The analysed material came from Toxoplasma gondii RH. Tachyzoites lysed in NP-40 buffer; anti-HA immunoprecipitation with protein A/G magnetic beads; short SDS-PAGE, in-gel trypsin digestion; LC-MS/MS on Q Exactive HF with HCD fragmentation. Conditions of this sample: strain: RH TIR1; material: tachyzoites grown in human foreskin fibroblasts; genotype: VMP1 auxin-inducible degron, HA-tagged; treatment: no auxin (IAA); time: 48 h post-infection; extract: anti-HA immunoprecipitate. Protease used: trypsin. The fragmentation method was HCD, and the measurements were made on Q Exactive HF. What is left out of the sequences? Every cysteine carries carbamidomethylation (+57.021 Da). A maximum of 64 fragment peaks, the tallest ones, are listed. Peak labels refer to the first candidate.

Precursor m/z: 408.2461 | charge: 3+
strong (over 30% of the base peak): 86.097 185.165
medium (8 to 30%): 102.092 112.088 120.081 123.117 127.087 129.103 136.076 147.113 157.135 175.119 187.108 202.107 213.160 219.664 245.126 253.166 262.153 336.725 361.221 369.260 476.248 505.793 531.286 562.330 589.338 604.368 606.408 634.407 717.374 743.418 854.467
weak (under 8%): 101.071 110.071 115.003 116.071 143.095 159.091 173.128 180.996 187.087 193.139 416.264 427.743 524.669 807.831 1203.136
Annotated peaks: y1 (175.119) | y2 (262.153) | y3 (361.221) | y4 (476.248) | y5 (589.338) | y8 (854.467) | y8^2+ (427.743) | y9^2+ (505.793) | y10^2+ (562.330) | b2 (213.160) | b3 (369.260) | b6 (634.407) | y2-NH3 (245.126) | a2 (185.165) | a6 (606.408) | VS internal (187.108) | imm(L/I) (86.097) | imm(R-NH3) (112.088)
Top candidate: VLRPPALDVSR
Conf.: very strong
Modifications: none
Formula: C54H95N17O15
Monoisotopic mass: 1221.7194 Da
Bonds covered: 8 of 10
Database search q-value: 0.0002
Protein: Uncharacterized protein (BN1205_001260, B6KHP1)
Precursor neutral mass: 1221.716 Da
Residues the ladder does not order: P4-A6